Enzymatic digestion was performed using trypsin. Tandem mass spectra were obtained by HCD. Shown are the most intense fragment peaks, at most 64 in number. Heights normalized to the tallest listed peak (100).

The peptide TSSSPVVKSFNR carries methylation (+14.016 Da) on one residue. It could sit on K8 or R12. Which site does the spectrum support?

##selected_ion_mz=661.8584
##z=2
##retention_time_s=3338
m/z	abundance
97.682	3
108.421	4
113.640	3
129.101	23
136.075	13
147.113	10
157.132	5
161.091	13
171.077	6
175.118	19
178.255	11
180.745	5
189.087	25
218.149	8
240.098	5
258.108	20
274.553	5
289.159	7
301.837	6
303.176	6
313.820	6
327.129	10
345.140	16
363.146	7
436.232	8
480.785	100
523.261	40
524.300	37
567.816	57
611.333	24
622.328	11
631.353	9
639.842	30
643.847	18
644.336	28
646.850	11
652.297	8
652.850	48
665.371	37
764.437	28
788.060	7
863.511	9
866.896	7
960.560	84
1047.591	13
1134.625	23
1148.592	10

The modification is located at K8, i.e. TSSSPVVK[Methyl]SFNR. Modification at K8 explains y1 at 175.118, y4 at 523.261 and b11 at 1148.592; modification at R12 does not.

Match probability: 90%
Assignments:
- 161.091: a2
- 171.077: b2-H2O
- 175.118: y1
- 189.087: b2
- 258.108: b3-H2O
- 289.159: y2
- 345.140: b4-H2O
- 436.232: y3
- 480.785: y8++
- 523.261: y4
- 524.300: y9++
- 567.816: y10++
- 611.333: y11++
- 652.850: precursor-H2O++
- 665.371: y5
- 764.437: y6
- 863.511: y7
- 960.560: y8
- 1047.591: y9
- 1134.625: y10
- 1148.592: b11